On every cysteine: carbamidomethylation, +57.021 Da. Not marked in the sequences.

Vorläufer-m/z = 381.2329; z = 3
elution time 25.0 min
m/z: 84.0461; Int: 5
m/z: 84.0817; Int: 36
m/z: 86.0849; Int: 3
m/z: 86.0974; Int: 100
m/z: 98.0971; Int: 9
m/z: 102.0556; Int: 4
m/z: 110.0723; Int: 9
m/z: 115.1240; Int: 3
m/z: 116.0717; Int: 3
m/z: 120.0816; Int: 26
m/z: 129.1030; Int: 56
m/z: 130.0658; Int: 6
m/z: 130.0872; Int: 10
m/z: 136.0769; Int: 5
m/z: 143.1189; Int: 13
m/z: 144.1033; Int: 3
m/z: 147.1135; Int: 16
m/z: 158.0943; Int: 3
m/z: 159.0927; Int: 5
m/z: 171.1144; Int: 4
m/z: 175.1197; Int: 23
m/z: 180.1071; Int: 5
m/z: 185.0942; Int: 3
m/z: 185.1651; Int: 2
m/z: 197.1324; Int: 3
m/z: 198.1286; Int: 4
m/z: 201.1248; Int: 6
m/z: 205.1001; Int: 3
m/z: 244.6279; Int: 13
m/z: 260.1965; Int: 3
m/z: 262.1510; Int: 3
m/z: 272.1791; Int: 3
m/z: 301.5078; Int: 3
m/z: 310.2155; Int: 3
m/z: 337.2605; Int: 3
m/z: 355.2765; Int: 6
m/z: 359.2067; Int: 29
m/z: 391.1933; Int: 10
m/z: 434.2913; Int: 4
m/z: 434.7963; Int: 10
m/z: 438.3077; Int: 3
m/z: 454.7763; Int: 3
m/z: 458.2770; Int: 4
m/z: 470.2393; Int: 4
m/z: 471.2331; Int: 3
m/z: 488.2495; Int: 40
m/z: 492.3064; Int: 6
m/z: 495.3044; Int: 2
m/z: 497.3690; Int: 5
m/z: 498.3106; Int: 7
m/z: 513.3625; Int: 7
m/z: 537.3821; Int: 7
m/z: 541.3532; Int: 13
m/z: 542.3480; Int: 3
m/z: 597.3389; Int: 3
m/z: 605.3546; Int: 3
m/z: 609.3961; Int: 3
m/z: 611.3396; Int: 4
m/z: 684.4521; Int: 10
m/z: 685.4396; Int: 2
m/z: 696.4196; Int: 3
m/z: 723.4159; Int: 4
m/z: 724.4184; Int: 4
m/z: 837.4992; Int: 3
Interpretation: K[+14.0157]LVWIPSER
Confidence: more likely than not
Precursor neutral mass: 1140.677 Da
Peak labels:
m/z 175.1197: y1
m/z 391.1933: y3
m/z 488.2495: y4
m/z 244.6279: y4++
m/z 355.2765: b3
m/z 541.3532: b4
m/z 158.0943: y1-NH3
m/z 470.2393: y4-H2O
m/z 337.2605: b3-H2O
m/z 115.1240: a1
m/z 84.0461: immonium E-H2O
m/z 86.0974: immonium L/I
m/z 102.0556: immonium E
m/z 159.0927: immonium W

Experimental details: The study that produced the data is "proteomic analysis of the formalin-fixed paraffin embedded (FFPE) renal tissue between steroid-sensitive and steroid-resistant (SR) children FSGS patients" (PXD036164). Sample organism: Homo sapiens. Experimental condition: material: kidney biopsy, formalin-fixed paraffin-embedded; clinical group: focal segmental glomerulosclerosis (children). The digest was prepared with trypsin. MS/MS on Q Exactive HF, fragmentation by HCD.